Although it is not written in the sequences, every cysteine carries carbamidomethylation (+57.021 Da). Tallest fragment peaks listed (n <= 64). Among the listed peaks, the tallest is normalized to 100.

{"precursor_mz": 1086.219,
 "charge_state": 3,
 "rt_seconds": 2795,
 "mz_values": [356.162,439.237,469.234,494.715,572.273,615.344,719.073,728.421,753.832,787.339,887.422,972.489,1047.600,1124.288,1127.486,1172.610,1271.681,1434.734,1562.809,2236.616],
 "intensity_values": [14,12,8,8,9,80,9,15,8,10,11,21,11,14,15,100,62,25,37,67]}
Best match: ELVDDLAMQAVANPQVQYVSIEDIPEEIK (confidence 90%)
Monoisotopic mass: 3255.6221 Da; Matched intensity: 67%; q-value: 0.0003; Precursor neutral mass: 3255.635 Da
Assigned peaks:
615.344: y5+
728.421: y6+
972.489: y8+
1172.610: y10+
1271.681: y11+
1434.734: y12+
1562.809: y13+
887.422: b8+
469.234: int IPEE

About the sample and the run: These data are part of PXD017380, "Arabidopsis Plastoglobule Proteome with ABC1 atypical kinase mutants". The sample under study is from Arabidopsis thaliana. Recorded for this sample: strain: Col-0; time: 2.5 weeks growth; medium: soil, 16 hour photoperiod. The proteins were cleaved with trypsin. Instrument of acquisition: Q Exactive.